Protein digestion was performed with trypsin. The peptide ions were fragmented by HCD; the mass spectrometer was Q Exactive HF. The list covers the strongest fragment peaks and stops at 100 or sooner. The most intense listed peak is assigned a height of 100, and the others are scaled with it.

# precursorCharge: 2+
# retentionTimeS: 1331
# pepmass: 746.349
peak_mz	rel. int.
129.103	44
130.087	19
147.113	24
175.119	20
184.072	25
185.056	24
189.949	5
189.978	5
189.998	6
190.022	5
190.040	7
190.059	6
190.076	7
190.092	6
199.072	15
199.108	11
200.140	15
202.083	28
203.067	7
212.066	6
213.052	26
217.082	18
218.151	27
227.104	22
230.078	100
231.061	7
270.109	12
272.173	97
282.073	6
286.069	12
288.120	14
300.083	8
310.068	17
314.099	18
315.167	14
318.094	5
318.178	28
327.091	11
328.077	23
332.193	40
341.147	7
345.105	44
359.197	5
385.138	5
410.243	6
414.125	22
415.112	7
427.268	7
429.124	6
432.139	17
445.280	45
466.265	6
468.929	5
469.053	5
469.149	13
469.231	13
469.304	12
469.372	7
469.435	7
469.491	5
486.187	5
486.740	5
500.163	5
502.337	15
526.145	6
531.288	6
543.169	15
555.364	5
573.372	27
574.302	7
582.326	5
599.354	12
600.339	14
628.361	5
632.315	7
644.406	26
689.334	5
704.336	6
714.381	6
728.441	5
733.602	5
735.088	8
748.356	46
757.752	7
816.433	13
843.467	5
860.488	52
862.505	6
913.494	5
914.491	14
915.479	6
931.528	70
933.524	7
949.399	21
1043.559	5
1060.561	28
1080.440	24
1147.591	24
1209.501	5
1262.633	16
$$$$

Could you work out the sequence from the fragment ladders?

Converting the precursor at m/z 746.349 (2+) to neutral mass gives 1490.683 Da.

Starting from water plus a proton (19.018), the y series reads from the C-terminus:
y1 147.113: +128.095 = K
y2 218.151: +71.038 = A
y3 332.193: +114.042 = N
y4 445.280: +113.087 = L/I
y5 573.372: +128.092 = K
y6 644.406: +71.034 = A
y8 860.488: +216.082 = a gap that fits C + L/I, or D + T, or E + S (order open)
y9 931.528: +71.040 = A
y10 1060.561: +129.033 = E
y11 1147.591: +87.030 = S
y12 1262.633: +115.042 = D
MH+ minus the last y ion: 229.06 = a gap that fits D + N (order open)

b series (read from the N-terminus; start 1.007, a proton):
b2 230.078: +229.071 = a gap that fits D + N (order open)
b3 345.105: +115.027 = D
b4 432.139: +87.034 = S

From these steps alone: [229.071]DSEA[216.082]AKLNAK. I and L are not distinguished.

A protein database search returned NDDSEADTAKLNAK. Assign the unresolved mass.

229.071 = ND (calculated 229.070)
216.082 = DT (calculated 216.075)
Whole peptide: calculated 1490.685 Da, measured 1490.683.

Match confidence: 0.99
Identified fragments:
  147.113 y(1)
  218.151 y(2)
  332.193 y(3)
  445.280 y(4)
  573.372 y(5)
  644.406 y(6)
  860.488 y(8)
  931.528 y(9)
  466.265 y(9)^2
  1060.561 y(10)
  1147.591 y(11)
  574.302 y(11)^2
  1262.633 y(12)
  689.334 y(13)^2
  230.078 b(2)
  345.105 b(3)
  432.139 b(4)
  129.103 y(1)-H2O
  130.087 y(1)-NH3
  200.140 y(2)-H2O
  315.167 y(3)-NH3
  427.268 y(4)-H2O
  728.441 y(7)-NH3
  843.467 y(8)-NH3
  914.491 y(9)-NH3
  212.066 b(2)-H2O
  213.052 b(2)-NH3
  327.091 b(3)-H2O
  328.077 b(3)-NH3
  414.125 b(4)-H2O
  415.112 b(4)-NH3
  543.169 b(5)-H2O
  202.083 a(2)
  185.056 internal DS-H2O
  199.072 internal SE-H2O
  203.067 internal DS
  217.082 internal SE
  231.061 internal DD
  270.109 internal SEA-H2O
  288.120 internal SEA
  300.083 internal DDS-H2O
  318.094 internal DDS